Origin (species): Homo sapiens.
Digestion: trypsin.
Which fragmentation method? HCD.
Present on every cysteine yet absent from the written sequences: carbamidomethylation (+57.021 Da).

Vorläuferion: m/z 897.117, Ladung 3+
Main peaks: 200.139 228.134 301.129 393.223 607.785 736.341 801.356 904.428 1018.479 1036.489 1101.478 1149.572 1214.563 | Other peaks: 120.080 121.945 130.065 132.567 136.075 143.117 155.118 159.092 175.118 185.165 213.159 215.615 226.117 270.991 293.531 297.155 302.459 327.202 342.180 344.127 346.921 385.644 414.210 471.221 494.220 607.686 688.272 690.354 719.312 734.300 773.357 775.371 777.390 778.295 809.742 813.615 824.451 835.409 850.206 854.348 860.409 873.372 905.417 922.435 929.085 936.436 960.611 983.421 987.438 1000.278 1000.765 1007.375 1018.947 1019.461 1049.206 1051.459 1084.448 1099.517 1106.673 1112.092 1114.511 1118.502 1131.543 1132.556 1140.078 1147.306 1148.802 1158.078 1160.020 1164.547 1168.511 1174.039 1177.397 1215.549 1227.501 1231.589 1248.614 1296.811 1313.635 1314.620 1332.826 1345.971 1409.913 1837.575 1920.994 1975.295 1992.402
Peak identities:
immonium F	120.080
immonium W	159.092
y1	175.118
int LV-CO	185.165
a2	200.139
int LV	213.159
b2	228.134
int WN	301.129
int NLV	327.202
int PPF	342.180
int PMD	344.127
y3	393.223
int IWN	414.210
int PPFE	471.221
int PPFEGC	688.272
y6-NH3	719.312
y6	736.341
y7	835.409
y8-H2O	904.428
y8-NH3	905.417
y8	922.435
y9-H2O	1018.479
y9-NH3	1019.461
y9	1036.489
y10-H2O	1131.543
y10-NH3	1132.556
y10	1149.572
b10	1214.563
y21(2+)	1231.589
Peptide: NIPPFEGCIWNLVINSVPMDFAR (prob. 90%)
Modifications: only the fixed ones
Explained intensity: 49%
Species: Homo sapiens
Measured neutral mass: 2688.329 Da
Order taken from the database: N1-I2, P3-W10, N11-V13, P18-D20, F21-A22